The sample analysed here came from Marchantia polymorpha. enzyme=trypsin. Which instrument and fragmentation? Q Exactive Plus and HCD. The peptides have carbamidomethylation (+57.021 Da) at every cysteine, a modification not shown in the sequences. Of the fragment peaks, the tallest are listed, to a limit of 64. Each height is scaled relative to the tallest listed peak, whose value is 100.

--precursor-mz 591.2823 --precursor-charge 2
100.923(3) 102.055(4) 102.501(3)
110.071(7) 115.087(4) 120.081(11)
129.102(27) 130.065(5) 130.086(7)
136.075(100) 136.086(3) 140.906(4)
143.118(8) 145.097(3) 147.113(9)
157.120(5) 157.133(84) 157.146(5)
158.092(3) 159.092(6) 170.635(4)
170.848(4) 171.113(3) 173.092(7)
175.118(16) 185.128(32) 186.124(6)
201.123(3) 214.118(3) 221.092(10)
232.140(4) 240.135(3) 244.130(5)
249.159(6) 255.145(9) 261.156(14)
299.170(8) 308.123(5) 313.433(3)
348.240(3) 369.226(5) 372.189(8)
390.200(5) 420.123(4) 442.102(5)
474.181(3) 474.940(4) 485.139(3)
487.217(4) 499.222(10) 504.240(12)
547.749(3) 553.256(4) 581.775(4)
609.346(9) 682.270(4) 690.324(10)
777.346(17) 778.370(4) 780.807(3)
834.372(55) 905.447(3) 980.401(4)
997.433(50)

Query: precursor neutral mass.
The calculation (m/z − 1.00728) × 2 returns 1180.550 Da.

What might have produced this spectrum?
* ALYGSWNENK - 0.99

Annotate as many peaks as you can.
147.113: y_1+; 261.156: y_2+; 390.200: y_3+; 504.240: y_4+; 690.324: y_5+; 777.346: y_6+; 834.372: y_7+; 997.433: y_8+; 499.222: y_8++; 185.128: b_2+; 129.102: y_1-H2O+; 130.086: y_1-NH3+; 244.130: y_2-NH3+; 372.189: y_3-H2O+; 487.217: y_4-NH3+; 980.401: y_8-NH3+; 157.133: a_2+; 221.092: internal YG; 308.123: internal YGS; 102.055: imm(E); 136.075: imm(Y); 159.092: imm(W)

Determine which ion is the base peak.
m/z 136.075: imm(Y), the immonium ion of tyrosine.

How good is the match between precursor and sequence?
Taking 591.2829 as the calculated m/z, the error equals -1.0 ppm.

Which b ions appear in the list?
b2.

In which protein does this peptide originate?
FACT complex subunit (AXG93_522s1060, A0A176VWB1), residues 87 to 96.